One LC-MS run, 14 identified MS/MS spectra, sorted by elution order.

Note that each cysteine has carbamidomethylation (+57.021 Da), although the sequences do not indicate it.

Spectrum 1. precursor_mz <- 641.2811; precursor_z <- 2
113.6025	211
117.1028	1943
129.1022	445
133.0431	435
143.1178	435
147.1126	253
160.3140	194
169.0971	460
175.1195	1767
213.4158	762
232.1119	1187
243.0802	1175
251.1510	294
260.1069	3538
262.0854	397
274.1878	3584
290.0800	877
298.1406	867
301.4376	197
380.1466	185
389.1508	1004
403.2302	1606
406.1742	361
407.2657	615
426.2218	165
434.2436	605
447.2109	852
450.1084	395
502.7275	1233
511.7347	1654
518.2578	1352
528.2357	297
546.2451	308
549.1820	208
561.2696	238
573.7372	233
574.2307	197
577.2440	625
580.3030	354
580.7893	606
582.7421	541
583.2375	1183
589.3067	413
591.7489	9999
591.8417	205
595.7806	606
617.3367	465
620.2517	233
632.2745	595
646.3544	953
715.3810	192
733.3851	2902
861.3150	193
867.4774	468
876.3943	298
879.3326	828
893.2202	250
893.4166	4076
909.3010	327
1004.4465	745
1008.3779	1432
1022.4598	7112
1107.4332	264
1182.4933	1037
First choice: VCECSKDEVR
Conf.: very high
Other possibilities: none in contention
Intensity explained: 77%
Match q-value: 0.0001
Assigned peaks:
ion	m/z
immonium C(cam)	133.0431
y1	175.1195
a2	232.1119
b2	260.1069
internal CE-28	262.0854
y2	274.1878
internal CE	290.0800
b3	389.1508
y3	403.2302
y7^2+	447.2109
y8-18^2+	502.7275
y8^2+	511.7347
y4	518.2578
b4	549.1820
y9-18^2+	582.7421
y9-17^2+	583.2375
y9^2+	591.7489
parent-18^2+	632.2745
y5	646.3544
y6-18	715.3810
y6	733.3851
y7-17	876.3943
b7	879.3326
y7	893.4166
y8-18	1004.4465
b8	1008.3779
y8	1022.4598
y9	1182.4933

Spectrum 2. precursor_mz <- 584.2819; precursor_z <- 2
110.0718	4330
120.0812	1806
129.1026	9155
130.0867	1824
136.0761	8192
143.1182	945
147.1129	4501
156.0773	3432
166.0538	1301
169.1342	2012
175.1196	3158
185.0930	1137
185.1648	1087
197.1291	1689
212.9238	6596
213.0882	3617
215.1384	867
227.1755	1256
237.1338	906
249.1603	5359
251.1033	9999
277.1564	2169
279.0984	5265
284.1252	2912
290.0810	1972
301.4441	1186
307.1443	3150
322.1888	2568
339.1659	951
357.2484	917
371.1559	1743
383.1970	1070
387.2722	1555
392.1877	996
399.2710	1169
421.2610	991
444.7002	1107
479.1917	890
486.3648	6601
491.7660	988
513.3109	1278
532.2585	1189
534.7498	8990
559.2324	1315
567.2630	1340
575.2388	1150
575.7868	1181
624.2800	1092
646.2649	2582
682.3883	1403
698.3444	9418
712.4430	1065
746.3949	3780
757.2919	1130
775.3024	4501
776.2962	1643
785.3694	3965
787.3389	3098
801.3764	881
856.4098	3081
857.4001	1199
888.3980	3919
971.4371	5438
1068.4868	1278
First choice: VPDASPASMHR
Conf.: very high
Other possibilities: none in contention
Intensity explained: 28%
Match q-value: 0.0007
Assigned peaks:
ion	m/z
immonium H	110.0718
a2	169.1342
y1	175.1196
b2	197.1291
internal PDA	284.1252
internal PDAS	371.1559
b4	383.1970
y10^2+	534.7498
y6	698.3444
y7	785.3694
y8	856.4098
y9	971.4371
y10	1068.4868

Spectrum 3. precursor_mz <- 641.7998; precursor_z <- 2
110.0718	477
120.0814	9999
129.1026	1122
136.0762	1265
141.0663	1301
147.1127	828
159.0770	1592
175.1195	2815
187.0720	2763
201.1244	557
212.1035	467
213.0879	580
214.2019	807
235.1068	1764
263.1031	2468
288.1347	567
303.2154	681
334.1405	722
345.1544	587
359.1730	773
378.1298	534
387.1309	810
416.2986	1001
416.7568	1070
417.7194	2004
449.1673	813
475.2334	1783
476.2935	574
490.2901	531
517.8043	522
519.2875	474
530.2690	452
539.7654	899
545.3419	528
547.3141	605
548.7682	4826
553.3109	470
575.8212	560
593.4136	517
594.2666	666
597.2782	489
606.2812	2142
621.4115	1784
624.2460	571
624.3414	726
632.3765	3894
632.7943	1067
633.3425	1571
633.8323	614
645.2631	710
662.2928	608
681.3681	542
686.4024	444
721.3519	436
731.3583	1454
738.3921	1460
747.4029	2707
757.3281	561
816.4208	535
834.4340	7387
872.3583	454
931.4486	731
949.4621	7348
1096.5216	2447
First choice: ADFDSPEFNIK
Conf.: very high
Other possibilities: none in contention
Intensity explained: 62%
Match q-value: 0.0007
Assigned peaks:
ion	m/z
immonium F	120.0814
y1-18	129.1026
y1	147.1127
a2	159.0770
b2	187.0720
internal DF-28	235.1068
internal DF	263.1031
b3	334.1405
internal DFD	378.1298
y7^2+	417.7194
b4	449.1673
y8^2+	475.2334
y9-18^2+	539.7654
y9^2+	548.7682
y10-18^2+	597.2782
y10^2+	606.2812
parent-18^2+	632.7943
y6	747.4029
y7-18	816.4208
y7	834.4340
y8-18	931.4486
y8	949.4621
y9	1096.5216

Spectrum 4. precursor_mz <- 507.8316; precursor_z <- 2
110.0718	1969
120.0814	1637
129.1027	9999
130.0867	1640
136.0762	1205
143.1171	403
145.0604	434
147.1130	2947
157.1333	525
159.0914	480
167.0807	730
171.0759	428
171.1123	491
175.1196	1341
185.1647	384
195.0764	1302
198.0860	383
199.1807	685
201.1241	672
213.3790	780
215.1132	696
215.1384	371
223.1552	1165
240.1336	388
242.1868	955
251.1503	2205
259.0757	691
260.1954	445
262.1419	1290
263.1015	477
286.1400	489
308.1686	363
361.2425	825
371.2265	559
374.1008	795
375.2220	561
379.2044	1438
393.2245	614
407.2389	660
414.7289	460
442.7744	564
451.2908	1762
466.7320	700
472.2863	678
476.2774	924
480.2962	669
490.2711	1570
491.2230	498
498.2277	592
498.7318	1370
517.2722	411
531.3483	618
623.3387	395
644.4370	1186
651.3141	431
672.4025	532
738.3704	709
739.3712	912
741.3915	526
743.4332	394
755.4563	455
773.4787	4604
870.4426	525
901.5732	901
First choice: IKEIAVTIK
Conf.: very high
Other possibilities: none in contention
Intensity explained: 42%
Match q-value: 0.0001
Assigned peaks:
ion	m/z
y1-18	129.1027
y1-17	130.0867
y1	147.1130
b2	242.1868
y2	260.1954
y3	361.2425
b3	371.2265
y8-17^2+	442.7744
y8^2+	451.2908
y5	531.3483
y6	644.4370
b7	755.4563
y7	773.4787
y8	901.5732

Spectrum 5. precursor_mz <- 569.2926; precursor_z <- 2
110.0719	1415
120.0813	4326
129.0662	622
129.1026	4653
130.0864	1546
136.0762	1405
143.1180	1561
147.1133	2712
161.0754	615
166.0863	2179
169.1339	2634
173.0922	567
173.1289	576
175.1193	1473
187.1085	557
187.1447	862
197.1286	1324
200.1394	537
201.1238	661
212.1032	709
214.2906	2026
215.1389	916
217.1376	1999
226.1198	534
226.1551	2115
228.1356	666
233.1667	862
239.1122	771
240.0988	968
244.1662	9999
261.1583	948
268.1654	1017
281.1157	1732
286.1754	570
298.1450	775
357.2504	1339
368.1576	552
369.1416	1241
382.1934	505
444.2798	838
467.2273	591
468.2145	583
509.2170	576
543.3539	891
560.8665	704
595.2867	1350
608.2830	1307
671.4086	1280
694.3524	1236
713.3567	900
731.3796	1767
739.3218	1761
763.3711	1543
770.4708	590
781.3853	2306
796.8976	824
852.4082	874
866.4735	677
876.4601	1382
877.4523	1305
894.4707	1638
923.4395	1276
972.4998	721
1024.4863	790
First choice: ITALMVSCSR
Conf.: high
Other possibilities: none in contention
Intensity explained: 14%
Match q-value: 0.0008
Assigned peaks:
ion	m/z
y1	175.1193
a2	187.1447
b2-18	197.1286
b2	215.1389
b3-18	268.1654
b3	286.1754
y4	509.2170
y5	608.2830
y6	739.3218
y7	852.4082
y8	923.4395
y9	1024.4863

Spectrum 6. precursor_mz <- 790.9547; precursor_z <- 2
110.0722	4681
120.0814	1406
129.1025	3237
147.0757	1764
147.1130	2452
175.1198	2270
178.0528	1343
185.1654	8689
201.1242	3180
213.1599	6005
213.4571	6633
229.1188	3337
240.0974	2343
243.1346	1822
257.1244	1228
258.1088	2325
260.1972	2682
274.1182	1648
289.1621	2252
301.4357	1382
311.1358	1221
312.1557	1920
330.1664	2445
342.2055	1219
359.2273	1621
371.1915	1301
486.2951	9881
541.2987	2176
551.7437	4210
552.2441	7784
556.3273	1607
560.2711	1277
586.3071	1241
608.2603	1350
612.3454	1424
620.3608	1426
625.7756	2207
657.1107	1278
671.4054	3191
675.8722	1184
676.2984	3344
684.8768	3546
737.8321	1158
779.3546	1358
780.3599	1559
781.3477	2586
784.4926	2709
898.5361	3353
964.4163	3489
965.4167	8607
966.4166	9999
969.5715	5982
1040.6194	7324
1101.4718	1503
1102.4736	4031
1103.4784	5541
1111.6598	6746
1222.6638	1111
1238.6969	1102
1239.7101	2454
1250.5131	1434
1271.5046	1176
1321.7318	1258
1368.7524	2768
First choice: VIEQAAANLGKPELK
Conf.: very high
Other possibilities: none in contention
Intensity explained: 47%
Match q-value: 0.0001
Assigned peaks:
ion	m/z
y1-18	129.1025
y1	147.1130
a2	185.1654
b2	213.1599
internal EQ-18	240.0974
internal IE	243.1346
internal AAN	257.1244
internal EQ	258.1088
y2	260.1972
b3	342.2055
internal IEQ	371.1915
y4	486.2951
b5	541.2987
y11^2+	556.3273
b6	612.3454
y12^2+	620.3608
y6	671.4054
y13-18^2+	675.8722
y13^2+	684.8768
y7	784.4926
y8	898.5361
y9	969.5715
y10	1040.6194
y11	1111.6598
y12-17	1222.6638
y12	1239.7101
b13	1321.7318
y13	1368.7524

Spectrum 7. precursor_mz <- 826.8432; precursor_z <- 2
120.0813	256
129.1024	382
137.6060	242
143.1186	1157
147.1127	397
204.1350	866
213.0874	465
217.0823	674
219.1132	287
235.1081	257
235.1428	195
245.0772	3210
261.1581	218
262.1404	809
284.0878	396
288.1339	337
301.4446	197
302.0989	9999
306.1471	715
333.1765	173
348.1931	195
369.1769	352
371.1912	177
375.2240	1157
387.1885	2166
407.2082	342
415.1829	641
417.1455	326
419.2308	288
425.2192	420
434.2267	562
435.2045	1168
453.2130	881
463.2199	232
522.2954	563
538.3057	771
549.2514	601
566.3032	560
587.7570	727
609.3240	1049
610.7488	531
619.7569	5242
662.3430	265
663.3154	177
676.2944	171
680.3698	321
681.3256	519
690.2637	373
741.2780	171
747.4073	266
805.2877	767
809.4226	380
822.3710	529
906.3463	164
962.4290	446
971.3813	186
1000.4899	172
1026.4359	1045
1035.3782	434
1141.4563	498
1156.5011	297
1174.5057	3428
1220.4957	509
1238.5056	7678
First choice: DEGIPDGM[+15.9949]CIDTEGK
Conf.: very high
Other possibilities: none in contention
Intensity explained: 72%
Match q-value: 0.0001
Assigned peaks:
ion	m/z
y1-18	129.1024
y1	147.1127
y2	204.1350
internal PD	213.0874
a2	217.0823
b2	245.0772
b3-18	284.0878
b3	302.0989
y3	333.1765
a4	387.1885
b4	415.1829
internal PDGM[+15.9949]	417.1455
y4	434.2267
y5	549.2514
y11-64^2+	587.7570
y11-18^2+	610.7488
y11^2+	619.7569
y6	662.3430
y12^2+	676.2944
internal PDGM[+15.9949]CI	690.2637
y7	822.3710
y9-64	962.4290
y9	1026.4359
y10	1141.4563
y11-64	1174.5057
y11-18	1220.4957
y11	1238.5056

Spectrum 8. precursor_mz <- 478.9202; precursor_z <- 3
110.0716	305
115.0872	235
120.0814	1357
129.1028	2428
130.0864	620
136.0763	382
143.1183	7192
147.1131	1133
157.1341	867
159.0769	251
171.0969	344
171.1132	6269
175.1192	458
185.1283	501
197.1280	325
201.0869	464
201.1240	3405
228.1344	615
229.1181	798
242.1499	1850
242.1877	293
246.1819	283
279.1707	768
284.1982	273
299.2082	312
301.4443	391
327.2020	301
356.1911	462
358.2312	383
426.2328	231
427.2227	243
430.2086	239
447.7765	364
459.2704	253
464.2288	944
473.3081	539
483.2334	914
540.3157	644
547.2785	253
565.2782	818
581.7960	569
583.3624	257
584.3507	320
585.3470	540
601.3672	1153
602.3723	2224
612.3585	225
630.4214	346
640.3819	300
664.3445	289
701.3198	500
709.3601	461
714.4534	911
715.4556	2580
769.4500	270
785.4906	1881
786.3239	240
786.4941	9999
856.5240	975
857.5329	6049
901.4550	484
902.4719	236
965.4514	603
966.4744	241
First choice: DLLKPGM[+15.9949]VTGMTR
Conf.: high
Other possibilities: none in contention
Intensity explained: 13%
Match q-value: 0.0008
Assigned peaks:
ion	m/z
y1	175.1192
a2	201.1240
b2	229.1181
y4	464.2288
y9^2+	483.2334
y10^2+	547.2785
y5	565.2782
y6	664.3445
y9-64	901.4550
y9	965.4514
Probable co-eluting peptide: VAALQNLVK, charge 2, m/z 478.30; its peaks: y1 147.1131, b2 171.1132, b3 242.1499, y2 246.1819, y4 473.3081, y5 601.3672, y6 714.4534, y7 785.4906, y8 856.5240

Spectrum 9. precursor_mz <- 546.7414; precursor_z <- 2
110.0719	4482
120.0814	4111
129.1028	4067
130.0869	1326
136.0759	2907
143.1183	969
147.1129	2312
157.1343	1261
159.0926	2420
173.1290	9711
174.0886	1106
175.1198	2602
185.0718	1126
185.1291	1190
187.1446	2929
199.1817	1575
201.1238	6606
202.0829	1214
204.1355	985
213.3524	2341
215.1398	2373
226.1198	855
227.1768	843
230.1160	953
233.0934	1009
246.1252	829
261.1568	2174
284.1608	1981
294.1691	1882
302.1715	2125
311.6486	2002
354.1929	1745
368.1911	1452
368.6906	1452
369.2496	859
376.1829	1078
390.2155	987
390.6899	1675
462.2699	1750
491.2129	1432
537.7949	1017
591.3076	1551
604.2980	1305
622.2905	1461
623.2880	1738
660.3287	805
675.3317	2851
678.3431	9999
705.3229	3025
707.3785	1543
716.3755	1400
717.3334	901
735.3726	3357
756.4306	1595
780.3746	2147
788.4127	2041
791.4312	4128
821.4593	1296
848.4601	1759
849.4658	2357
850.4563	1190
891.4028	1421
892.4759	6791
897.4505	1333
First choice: NSWGEEWGK
Conf.: high
Other possibilities: none in contention
Intensity explained: 13%
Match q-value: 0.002
Assigned peaks:
ion	m/z
y1-18	129.1028
y1-17	130.0869
y1	147.1129
immonium W	159.0926
a2	174.0886
b2	202.0829
y2	204.1355
y3	390.2155
y6	705.3229
y7	891.4028

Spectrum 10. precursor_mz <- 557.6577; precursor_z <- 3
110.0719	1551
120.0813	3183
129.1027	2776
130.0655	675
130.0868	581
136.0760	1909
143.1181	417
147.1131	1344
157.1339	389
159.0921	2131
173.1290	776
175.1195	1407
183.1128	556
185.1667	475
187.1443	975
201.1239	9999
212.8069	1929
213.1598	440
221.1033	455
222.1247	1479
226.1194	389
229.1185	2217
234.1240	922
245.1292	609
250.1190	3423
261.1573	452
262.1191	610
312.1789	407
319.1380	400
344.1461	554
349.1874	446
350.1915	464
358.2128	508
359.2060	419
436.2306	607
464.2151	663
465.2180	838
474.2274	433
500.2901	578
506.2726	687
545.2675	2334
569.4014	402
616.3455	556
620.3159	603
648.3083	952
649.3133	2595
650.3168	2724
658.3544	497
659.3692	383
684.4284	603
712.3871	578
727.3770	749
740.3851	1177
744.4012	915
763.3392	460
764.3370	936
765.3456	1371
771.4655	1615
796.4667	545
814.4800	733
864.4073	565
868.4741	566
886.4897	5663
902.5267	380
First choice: KIPFIGASIQNQLNK
Conf.: high
Other possibilities: none in contention
Intensity explained: 16%
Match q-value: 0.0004
Assigned peaks:
ion	m/z
immonium F	120.0813
y1-18	129.1027
y1-17	130.0868
y1	147.1131
y2	261.1573
y5	616.3455
y12-17^2+	658.3544
y6-17	727.3770
y6	744.4012
b8-18	796.4667
b8	814.4800

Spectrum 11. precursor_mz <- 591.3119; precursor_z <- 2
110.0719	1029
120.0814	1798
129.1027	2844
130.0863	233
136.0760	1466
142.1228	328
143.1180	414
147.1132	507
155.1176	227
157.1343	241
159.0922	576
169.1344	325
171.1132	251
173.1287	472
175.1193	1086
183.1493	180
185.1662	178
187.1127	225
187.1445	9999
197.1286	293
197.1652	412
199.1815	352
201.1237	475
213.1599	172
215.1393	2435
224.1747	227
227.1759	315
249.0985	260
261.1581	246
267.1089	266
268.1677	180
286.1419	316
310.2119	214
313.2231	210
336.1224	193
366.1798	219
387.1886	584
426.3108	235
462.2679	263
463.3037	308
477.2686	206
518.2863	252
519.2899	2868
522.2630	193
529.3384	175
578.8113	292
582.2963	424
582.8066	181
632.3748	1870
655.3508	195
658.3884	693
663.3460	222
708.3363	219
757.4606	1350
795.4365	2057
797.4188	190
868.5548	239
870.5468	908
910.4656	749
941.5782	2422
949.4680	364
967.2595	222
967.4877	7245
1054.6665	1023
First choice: TLGDYLGSLSR
Conf.: very high
Other possibilities: none in contention
Intensity explained: 61%
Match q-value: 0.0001
Assigned peaks:
ion	m/z
immonium Y	136.0760
internal LG-28	143.1180
internal LG	171.1132
internal SL-28	173.1287
y1	175.1193
a2	187.1445
b2-18	197.1286
internal SL	201.1237
b2	215.1393
internal LGD	286.1419
internal GDY	336.1224
b4	387.1886
y4	462.2679
y5	519.2899
y6	632.3748
y7	795.4365
y8	910.4656
y9-18	949.4680
y9	967.4877

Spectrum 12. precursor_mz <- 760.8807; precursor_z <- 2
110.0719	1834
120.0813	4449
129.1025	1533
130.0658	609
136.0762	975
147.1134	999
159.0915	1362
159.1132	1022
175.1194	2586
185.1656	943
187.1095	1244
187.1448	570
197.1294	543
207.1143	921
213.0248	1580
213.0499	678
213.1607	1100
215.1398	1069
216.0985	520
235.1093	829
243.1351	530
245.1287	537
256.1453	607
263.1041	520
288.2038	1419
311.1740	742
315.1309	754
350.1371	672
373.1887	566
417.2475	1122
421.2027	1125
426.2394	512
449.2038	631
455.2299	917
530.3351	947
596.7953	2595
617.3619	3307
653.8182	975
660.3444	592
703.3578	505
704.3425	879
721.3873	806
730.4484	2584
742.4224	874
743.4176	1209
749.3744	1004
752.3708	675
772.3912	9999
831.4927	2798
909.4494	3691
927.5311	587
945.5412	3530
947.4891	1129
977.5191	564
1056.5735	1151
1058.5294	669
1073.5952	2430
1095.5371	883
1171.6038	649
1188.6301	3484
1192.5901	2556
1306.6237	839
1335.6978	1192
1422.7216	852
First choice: LTNPWHPWWQR
Conf.: very high
Other possibilities: none in contention
Intensity explained: 39%
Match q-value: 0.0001
Assigned peaks:
ion	m/z
immonium H	110.0719
immonium W	159.0915
y1	175.1194
a2	187.1448
b2-18	197.1294
b2	215.1398
b3-18	311.1740
internal PWH	421.2027
b4	426.2394
y6^2+	455.2299
y8^2+	596.7953
y9^2+	653.8182
y10^2+	704.3425
b6	749.3744
parent-17^2+	752.3708
y5	772.3912
y6	909.4494
y7	1095.5371
y8	1192.5901
y9	1306.6237

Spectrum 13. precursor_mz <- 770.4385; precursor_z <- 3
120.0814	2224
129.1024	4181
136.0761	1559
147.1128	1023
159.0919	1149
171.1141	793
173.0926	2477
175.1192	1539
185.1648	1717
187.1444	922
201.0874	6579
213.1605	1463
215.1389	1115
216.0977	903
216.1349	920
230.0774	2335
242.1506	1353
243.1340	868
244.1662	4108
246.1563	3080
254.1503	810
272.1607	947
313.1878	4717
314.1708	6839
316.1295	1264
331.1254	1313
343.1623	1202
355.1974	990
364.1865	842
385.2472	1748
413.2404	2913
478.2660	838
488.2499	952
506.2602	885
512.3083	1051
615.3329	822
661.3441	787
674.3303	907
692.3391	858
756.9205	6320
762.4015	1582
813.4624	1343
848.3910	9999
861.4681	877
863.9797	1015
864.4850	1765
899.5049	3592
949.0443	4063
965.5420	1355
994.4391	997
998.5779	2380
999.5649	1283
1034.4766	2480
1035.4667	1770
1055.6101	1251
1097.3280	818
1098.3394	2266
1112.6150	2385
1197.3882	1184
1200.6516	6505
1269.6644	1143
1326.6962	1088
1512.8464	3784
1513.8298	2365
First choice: AEIVVATLPSKPIEVFIEEPK
Conf.: very high
Other possibilities: none in contention
Intensity explained: 61%
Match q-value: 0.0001
Assigned peaks:
ion	m/z
immonium F	120.0814
y1-18	129.1024
y1	147.1128
internal VA	171.1141
a2	173.0926
internal IV-28	185.1648
internal TL-28	187.1444
b2	201.0874
internal IV	213.1605
internal TL	215.1389
internal SK	216.1349
internal EI	243.1340
y2	244.1662
internal VAT-18	254.1503
internal VAT	272.1607
internal PSK	313.1878
b3	314.1708
y3-18	355.1974
a4	385.2472
b4	413.2404
b5	512.3083
y5	615.3329
y13^2+	756.9205
y6	762.4015
y14^2+	813.4624
y7	861.4681
y15^2+	863.9797
y15^2+ M+1	864.4850
y16^2+	899.5049
y17^2+	949.0443
y18^2+	998.5779
y10	1200.6516
y13	1512.8464

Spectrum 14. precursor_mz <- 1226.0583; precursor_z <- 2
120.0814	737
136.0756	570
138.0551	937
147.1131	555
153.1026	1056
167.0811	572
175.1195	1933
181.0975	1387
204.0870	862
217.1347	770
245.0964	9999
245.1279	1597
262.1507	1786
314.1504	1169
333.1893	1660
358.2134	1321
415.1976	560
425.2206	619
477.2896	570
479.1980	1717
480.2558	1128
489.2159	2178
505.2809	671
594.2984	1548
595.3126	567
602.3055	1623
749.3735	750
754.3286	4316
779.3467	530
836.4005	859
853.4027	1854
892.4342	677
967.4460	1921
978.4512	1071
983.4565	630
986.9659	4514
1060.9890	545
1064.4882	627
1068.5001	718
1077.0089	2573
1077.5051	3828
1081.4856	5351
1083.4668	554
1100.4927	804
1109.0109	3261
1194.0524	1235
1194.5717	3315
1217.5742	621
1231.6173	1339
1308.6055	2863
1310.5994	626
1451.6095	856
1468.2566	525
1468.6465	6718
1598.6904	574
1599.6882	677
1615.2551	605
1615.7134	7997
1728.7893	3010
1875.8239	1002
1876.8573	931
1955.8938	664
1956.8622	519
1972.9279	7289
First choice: FSPM[+15.9949]PFLFCNINNVCNFASR
Conf.: very high
Other possibilities: none in contention
Intensity explained: 84%
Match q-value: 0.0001
Assigned peaks:
ion	m/z
immonium F	120.0814
y1	175.1195
internal PM[+15.9949]	245.0964
y2-17	245.1279
y2	262.1507
b3-18	314.1504
y3	333.1893
internal PFL	358.2134
b4-64	415.1976
b4	479.1980
y4	480.2558
internal PM[+15.9949]PF	489.2159
internal PFLF	505.2809
y5	594.2984
internal PM[+15.9949]PFL	602.3055
internal PM[+15.9949]PFLF	749.3735
y6	754.3286
b7	836.4005
y7	853.4027
y8	967.4460
y16-17^2+	978.4512
b8	983.4565
y16^2+	986.9659
y18-64^2+	1077.0089
y18-64^2+ M+1	1077.5051
y9	1081.4856
y18-17^2+	1100.4927
y18^2+	1109.0109
parent-64^2+	1194.0524
y10	1194.5717
y11	1308.6055
y12-17	1451.6095
y12	1468.6465
b13	1598.6904
b13 M+1	1599.6882
y13	1615.7134
y14	1728.7893
y16-17	1955.8938
y16	1972.9279

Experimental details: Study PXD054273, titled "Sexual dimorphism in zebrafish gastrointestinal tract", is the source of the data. The analysed material came from Danio rerio. GI tract homogenized in 1% SDS with sonication; proteins run ~2 cm into 12% SDS-PAGE, in-gel reduction, alkylation and trypsin digestion; peptides extracted with formic acid/acetonitrile; label-free LC-MS/MS on Q Exactive HF. Recorded for this sample: material: gastrointestinal tract. The protein sample was treated with trypsin for digestion. Fragment spectra were generated by HCD and measured on Q Exactive HF.